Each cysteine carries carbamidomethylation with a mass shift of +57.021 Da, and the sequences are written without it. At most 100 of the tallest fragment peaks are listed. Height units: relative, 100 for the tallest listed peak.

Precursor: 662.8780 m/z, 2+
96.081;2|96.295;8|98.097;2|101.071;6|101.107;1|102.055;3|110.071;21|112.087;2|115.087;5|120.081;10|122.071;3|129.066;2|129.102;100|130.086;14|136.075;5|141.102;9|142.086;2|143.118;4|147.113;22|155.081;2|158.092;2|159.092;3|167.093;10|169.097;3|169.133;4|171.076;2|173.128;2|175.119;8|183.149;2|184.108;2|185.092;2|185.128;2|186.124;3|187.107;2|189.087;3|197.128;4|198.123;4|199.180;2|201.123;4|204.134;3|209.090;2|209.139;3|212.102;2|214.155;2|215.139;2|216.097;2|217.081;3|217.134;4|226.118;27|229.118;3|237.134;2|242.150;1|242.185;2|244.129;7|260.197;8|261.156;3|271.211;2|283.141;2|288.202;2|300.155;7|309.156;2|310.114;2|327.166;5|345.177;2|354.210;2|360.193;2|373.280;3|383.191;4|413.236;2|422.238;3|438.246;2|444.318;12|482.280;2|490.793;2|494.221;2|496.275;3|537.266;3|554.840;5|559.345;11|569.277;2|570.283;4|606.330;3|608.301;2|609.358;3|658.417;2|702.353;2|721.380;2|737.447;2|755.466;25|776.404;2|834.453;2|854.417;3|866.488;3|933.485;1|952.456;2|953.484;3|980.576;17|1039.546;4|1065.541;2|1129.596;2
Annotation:
| m/z | ion |
|---|---|
| 101.071 | imm Q |
| 101.107 | imm K |
| 129.102 | y(1)-H2O |
| 130.086 | y(1)-NH3 |
| 147.113 | y(1) |
| 189.087 | a(2) |
| 217.081 | b(2) |
| 242.185 | y(2)-H2O |
| 260.197 | y(2) |
| 300.155 | internal-N[Deamidated]AL |
| 327.166 | b(3)-H2O |
| 345.177 | b(3) |
| 373.280 | y(3) |
| 383.191 | internal-PVN[Deamidated]A |
| 413.236 | internal-N[Deamidated]ALL |
| 422.238 | internal-PQPV |
| 444.318 | y(4) |
| 482.280 | y(9)-NH3 2+ |
| 490.793 | y(9) 2+ |
| 496.275 | internal-PVN[Deamidated]AL |
| 537.266 | internal-PQPVN[Deamidated] |
| 554.840 | y(10) 2+ |
| 559.345 | y(5) |
| 570.283 | b(5) |
| 608.301 | internal-PQPVN[Deamidated]A |
| 609.358 | internal-PVN[Deamidated]ALL |
| 658.417 | y(6) |
| 755.466 | y(7) |
| 980.576 | y(9) |
Match: TDKPQPVN[Deamidated]ALLK
Probability: 0.99
Modified residues: deamidation on N8
Formula: C59H101N15O19
Calculated mass: 1323.7398 Da
Protein: Outer membrane protein TolC (tolC, P02930)
Precursor neutral mass: 1323.741 Da
Stretches of unproven order: T1-D2, P4-Q5

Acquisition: Biological source: Escherichia coli. Digestion: trypsin. Spectra were acquired by HCD fragmentation; the instrument was Q Exactive.